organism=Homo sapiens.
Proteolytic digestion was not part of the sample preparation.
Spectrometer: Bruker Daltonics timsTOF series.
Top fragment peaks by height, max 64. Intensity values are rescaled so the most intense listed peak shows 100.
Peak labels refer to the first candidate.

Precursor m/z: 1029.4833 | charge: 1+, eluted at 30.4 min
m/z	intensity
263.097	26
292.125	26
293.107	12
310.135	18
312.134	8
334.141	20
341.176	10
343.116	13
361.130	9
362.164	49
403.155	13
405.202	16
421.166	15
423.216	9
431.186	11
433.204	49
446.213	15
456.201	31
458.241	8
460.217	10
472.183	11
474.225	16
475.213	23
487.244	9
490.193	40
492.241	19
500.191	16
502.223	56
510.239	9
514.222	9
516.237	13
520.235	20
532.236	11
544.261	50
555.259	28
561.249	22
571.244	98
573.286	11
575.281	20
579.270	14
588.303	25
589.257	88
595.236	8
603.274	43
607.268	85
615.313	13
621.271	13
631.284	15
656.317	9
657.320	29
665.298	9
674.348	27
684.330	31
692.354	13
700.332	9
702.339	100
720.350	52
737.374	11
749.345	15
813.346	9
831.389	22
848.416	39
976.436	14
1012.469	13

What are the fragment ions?
b7-H2O = 702.339 | b6-H2O = 589.257 | b6 = 607.268 | b5-H2O = 502.223 | b7 = 720.350 | b4 = 433.204 | b3 = 362.164 | b8 = 848.416 | int(FD) = 263.097 | y2-H2O = 292.125 | b8-NH3 = 831.389 | b5 = 520.235 | int(FDA) = 334.141 | y4-H2O = 492.241 | y2 = 310.135 | int(FDAS) = 421.166 | y5-H2O = 579.270 | a7 = 692.354 | prec-NH3 = 1012.469 | int(DASS) = 361.130 | y3 = 423.216 | y4 = 510.239

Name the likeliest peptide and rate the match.
VFDASSIQY, very strong, 99%

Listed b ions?
b3, b4, b5, b6, b7 and b8.

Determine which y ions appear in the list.
y2, y3 and y4.

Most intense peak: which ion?
At m/z 702.339 the ion is b7-H2O, which denotes the first 7 residues (VFDASSI), charge 1+ after loss of water.

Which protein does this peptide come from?
Interferon-induced protein 44 (IFI44, Q8TCB0), residues 310 to 318.